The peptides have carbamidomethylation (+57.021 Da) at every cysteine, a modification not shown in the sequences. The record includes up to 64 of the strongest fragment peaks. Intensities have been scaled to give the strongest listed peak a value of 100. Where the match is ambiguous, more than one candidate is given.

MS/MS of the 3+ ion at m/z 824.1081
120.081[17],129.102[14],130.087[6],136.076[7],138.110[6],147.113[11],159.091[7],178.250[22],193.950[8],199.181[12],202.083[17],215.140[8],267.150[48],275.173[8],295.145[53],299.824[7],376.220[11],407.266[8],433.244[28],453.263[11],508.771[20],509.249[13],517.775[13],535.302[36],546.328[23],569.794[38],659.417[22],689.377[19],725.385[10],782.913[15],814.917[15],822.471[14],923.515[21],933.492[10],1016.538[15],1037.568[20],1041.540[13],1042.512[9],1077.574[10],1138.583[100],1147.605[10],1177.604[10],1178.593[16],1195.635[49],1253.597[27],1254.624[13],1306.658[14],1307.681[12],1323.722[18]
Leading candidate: ILGHNPGPFTLQGTNTYLLGTGAK
Estimated confidence: 99%
Bonds covered: 14 of 23
Taxon: Caenorhabditis elegans
Measured neutral mass: 2469.302 Da
Residues the ladder does not order: I1-N5, P6-G7, P8-F9, L11-Q12, G13-T14, G22-A23
What each peak is:
120.081[17] "immonium F",129.102[14] "y1-H2O",130.087[6] "y1-NH3",136.076[7] "immonium Y",138.110[6] "none",147.113[11] "y1",159.091[7] "none",178.250[22] "none",193.950[8] "none",199.181[12] "a2",202.083[17] "none",215.140[8] "int(TL)",267.150[48] "none",275.173[8] "y3",295.145[53] "none",299.824[7] "none",376.220[11] "y4",407.266[8] "none",433.244[28] "y5",453.263[11] "y9-H2O^2",508.771[20] "b10-H2O^2",509.249[13] "none",517.775[13] "b10^2",535.302[36] "b5",546.328[23] "y6",569.794[38] "none",659.417[22] "y7",689.377[19] "b7",725.385[10] "none",782.913[15] "none",814.917[15] "none",822.471[14] "y8",923.515[21] "y9",933.492[10] "b9",1016.538[15] "b10-H2O",1037.568[20] "y10",1041.540[13] "none",1042.512[9] "none",1077.574[10] "none",1138.583[100] "none",1147.605[10] "none",1177.604[10] "none",1178.593[16] "y12-NH3",1195.635[49] "y12",1253.597[27] "none",1254.624[13] "none",1306.658[14] "y13-NH3",1307.681[12] "none",1323.722[18] "none"

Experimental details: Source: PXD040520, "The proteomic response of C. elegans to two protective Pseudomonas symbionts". The sample was taken from Caenorhabditis elegans. Experimental condition: material: whole body; genotype: wild type; treatment: Escherichia coli OP50 (control); time: 12 h post L4 (young adult); medium: peptone-free medium plates. Proteolysis: trypsin. Measured on Orbitrap Fusion Lumos (HCD).